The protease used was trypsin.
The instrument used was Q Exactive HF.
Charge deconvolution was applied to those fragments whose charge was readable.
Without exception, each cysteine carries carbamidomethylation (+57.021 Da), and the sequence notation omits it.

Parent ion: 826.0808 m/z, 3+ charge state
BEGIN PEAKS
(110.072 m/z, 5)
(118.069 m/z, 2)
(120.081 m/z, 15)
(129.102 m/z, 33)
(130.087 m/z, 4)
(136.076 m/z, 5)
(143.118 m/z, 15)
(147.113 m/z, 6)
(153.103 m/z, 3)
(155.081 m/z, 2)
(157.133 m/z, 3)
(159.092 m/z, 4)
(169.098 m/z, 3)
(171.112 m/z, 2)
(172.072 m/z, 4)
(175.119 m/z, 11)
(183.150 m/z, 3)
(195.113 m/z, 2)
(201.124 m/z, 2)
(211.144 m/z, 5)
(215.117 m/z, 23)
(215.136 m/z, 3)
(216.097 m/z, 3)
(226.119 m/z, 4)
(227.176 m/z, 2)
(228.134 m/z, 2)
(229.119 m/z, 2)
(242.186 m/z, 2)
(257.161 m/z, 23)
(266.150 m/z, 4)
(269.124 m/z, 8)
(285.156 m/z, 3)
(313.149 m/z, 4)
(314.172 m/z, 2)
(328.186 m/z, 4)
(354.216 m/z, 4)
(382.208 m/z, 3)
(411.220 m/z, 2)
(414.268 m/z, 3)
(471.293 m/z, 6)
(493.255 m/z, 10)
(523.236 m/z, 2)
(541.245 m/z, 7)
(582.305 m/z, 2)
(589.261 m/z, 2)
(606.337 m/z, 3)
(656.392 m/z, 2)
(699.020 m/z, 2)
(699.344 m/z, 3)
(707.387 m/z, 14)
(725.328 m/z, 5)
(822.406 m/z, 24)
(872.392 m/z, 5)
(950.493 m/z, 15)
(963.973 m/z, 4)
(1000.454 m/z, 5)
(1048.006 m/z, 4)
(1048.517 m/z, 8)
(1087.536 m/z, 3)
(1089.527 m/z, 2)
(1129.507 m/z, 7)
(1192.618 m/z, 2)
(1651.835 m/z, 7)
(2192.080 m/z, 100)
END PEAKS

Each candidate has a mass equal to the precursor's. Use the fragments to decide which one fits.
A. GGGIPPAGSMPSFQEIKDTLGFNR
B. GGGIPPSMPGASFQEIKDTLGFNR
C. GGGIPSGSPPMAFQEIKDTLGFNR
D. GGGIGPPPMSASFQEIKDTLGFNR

A = GGGIPPAGSMPSFQEIKDTLGFNR.

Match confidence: 0.99
Annotation: 175.119 (y1), 493.255 (y4), 606.337 (y5), 707.387 (y6), 822.406 (y7), 950.493 (y8), 1192.618 (y10), 1651.835 (y14), 963.973 (y17 2+), 1048.006 (y19 2+), 2192.080 (y20), 172.072 (b3), 285.156 (b4), 382.208 (b5), 1087.536 (y20-H2O 2+), 257.161 (a4), 354.216 (a5), 143.118 (int GI-CO), 169.098 (int PA), 171.112 (int GI), 183.150 (int IP-CO), 195.113 (int PP), 211.144 (int IP), 216.097 (int AGS), 226.119 (int PAG), 228.134 (int GGI), 242.186 (int IK), 266.150 (int PPA), 313.149 (int PAGS), 541.245 (int PPAGSM), 589.261 (int PSFQE), 120.081 (immonium F), 1048.517 (y19 2+ isotope)